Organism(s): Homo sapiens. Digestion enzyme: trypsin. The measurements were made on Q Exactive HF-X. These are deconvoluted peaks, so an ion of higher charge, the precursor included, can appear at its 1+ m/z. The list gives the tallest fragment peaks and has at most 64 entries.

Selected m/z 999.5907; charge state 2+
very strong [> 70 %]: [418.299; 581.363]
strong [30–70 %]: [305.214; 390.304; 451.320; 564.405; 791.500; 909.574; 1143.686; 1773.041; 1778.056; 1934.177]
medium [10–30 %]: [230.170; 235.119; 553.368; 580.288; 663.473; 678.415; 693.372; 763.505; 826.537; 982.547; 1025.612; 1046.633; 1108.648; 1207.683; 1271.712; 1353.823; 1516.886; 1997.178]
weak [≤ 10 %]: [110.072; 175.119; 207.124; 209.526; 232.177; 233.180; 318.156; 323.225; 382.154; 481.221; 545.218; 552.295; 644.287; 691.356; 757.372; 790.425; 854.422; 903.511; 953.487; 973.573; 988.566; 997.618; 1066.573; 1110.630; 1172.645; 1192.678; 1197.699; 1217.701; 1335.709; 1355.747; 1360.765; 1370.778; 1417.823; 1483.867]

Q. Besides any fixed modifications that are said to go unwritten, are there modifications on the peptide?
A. Yes. To be listed: a TMTpro tag on the N-terminus, oxidation on M7 and a TMTpro tag on K11.

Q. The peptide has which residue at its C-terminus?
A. Lysine, K.

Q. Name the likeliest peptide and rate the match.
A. [+304.2071]-IYPLPHM[+15.9949]YVIK[+304.2071] [99%]

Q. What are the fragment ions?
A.
ion	m/z
y1	451.320
y2	564.405
y3	663.473
y4	826.537
y5	973.573
y6	1110.630
y7	1207.683
y9	1417.823
b1	418.299
b2	581.363
b3	678.415
b4	791.500
b6	1025.612
b7	1172.645
b8	1335.709
y5-CH4SO	909.574
y6-CH4SO	1046.633
y7-CH4SO	1143.686
y9-CH4SO	1353.823
y10-CH4SO	1516.886
b7-CH4SO	1108.648
b8-CH4SO	1271.712
b9-CH4SO	1370.778
b10-CH4SO	1483.867
a1	390.304
a2	553.368
a4	763.505
a6	997.618
PH-CO internal	207.124
PH internal	235.119
PHM[+15.9949] internal	382.154
PHM[+15.9949]Y internal	545.218
PHM[+15.9949]YV internal	644.287
PHM[+15.9949]YVI internal	757.372
Imm-H	110.072
intact tag	305.214

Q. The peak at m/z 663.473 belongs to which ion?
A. The ion y3 gives the peak at m/z 663.473; it corresponds to the last 3 residues (VIK), charge 1+.

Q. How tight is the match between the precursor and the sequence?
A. The theoretical m/z is 999.5907, which gives an error of 0.0 ppm.